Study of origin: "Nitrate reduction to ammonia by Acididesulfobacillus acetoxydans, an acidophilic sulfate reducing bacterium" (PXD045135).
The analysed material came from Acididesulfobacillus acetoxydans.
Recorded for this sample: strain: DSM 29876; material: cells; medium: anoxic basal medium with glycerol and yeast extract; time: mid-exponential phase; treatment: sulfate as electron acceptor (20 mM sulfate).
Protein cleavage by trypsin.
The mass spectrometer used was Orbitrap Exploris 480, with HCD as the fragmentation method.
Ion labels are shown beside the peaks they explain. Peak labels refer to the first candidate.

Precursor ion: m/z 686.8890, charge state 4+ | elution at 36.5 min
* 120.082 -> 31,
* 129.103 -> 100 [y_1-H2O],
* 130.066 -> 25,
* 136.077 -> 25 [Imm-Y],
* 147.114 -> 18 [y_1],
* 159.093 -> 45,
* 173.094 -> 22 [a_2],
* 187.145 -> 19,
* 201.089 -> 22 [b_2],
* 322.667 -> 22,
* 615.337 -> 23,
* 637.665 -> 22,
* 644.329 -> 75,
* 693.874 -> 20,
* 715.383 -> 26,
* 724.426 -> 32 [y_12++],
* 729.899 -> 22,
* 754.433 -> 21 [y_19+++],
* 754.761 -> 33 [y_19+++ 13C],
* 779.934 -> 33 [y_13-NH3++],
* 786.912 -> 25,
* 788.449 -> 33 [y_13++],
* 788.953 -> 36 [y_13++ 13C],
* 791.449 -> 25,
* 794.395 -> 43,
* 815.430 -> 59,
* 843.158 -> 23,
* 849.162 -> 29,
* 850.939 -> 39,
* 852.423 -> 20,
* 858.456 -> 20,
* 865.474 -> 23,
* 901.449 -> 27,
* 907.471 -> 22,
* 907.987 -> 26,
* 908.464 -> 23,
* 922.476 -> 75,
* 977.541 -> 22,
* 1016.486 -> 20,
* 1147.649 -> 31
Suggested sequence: AEGLIKDVETIQDDKQGVIRLYLK
Confidence: 0.60
Alternatives: something unlisted, 0.40